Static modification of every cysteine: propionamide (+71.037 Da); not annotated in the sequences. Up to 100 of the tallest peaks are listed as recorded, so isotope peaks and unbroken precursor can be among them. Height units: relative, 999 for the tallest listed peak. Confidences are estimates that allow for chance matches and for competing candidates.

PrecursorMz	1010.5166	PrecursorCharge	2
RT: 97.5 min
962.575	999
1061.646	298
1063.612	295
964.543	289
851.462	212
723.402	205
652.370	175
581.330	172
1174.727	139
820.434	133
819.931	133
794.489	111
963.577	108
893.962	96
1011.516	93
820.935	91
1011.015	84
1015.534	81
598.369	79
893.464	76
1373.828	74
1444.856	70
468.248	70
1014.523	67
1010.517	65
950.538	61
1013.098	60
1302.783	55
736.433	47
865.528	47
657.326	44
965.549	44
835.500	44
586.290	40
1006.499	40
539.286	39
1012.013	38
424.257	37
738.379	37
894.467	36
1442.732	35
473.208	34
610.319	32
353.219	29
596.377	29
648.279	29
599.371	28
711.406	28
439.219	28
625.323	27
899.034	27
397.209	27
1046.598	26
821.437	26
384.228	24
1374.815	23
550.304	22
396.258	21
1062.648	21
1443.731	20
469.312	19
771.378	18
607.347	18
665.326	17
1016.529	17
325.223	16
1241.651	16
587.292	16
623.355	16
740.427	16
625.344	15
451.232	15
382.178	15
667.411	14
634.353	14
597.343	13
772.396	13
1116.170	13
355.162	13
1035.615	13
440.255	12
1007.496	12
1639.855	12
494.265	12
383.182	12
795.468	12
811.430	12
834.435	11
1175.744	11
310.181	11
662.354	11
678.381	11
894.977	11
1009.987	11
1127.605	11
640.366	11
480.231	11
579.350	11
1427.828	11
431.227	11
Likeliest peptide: YAFPVSNNLPLFAFEYK
Match confidence: highly likely, 90%
Runners-up: n/a
Matched intensity: 23%; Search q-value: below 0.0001; Species: Homo sapiens; Stretches of unproven order: Y1-A2, P4-V5, P10-F12, Y16-K17
Interpreted peaks: y2 (310.181), y3 (439.219), y4 (586.290), y5 (657.326), y8 (1014.523), y9 (1127.605), y10 (1241.651), y12 (1442.732), y14(2+) (819.931), y15(2+) (893.464), b3 (382.178), b6 (665.326), b9 (1006.499), y14-NH3(2+) (811.430), prec(2+) (1010.517), y4 13C (587.292), y14(2+) 13C (820.434), y14(2+) 13C2 (820.935), y14(2+) 13C3 (821.437), y15(2+) 13C (893.962), y15(2+) 13C2 (894.467), y15(2+) 13C3 (894.977), b9 13C (1007.496), prec(2+) 13C (1011.015), prec(2+) 13C2 (1011.516), prec(2+) 13C3 (1012.013), y8 13C (1015.534), y8 13C2 (1016.529), y12 13C (1443.731)

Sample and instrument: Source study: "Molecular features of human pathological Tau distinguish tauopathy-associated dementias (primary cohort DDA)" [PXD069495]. The analysed material came from Homo sapiens. Recorded for this sample: material: cerebral cortex; clinical group: chronic traumatic encephalopathy; extract: sarkosyl-insoluble fraction. The proteins had been digested by trypsin. Analysis was carried out on timsTOF Pro.